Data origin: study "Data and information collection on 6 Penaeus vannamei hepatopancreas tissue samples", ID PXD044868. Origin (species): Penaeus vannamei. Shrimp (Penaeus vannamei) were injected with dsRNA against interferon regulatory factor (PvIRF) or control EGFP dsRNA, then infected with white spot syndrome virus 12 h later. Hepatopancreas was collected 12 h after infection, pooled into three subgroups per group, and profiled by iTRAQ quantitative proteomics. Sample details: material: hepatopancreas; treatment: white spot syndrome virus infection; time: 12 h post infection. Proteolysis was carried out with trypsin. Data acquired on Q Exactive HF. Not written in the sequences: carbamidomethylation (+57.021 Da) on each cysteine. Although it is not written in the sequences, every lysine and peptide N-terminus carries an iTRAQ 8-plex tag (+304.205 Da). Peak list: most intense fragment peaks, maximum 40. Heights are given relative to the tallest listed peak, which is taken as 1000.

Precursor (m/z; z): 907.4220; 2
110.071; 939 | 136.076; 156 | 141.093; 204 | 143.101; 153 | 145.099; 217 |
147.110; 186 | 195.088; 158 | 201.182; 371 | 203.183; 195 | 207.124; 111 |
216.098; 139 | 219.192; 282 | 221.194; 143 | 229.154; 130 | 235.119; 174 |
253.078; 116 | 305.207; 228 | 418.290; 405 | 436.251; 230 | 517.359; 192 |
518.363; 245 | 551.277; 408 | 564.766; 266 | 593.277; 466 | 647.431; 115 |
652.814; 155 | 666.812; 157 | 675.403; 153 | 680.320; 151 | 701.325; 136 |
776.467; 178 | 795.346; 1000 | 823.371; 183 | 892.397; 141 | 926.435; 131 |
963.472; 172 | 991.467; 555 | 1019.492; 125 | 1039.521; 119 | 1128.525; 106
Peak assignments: 823.371 -> y7; 1019.492 -> y9 +PV; 436.251 -> b1 +M; 551.277 -> b2 +D; 680.320 -> b3 +E; 795.346 -> b4 +D; 892.397 -> b5 +P; 991.467 -> b6 +V; 1128.525 -> b7 +H; 564.766 -> b7++; 593.277 -> b8++ +G; 666.812 -> b9++ +F; 701.325 -> b10-H2O++; 963.472 -> a6; 195.088 -> int. HG; 216.098 -> int. SQ; 110.071 -> imm(H)
Putative peptide: MDEDPVHGFSQTF
Confidence in the match: secure
Alternative assignments: -
Mods: only the fixed ones; Theoretical neutral mass: 1812.8296 Da; Precursor mass error: -0.1 ppm; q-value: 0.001; Protein match: NTF2-related export protein (C7M84_005302, A0A423TI37); Location: 95-107; Species: Penaeus vannamei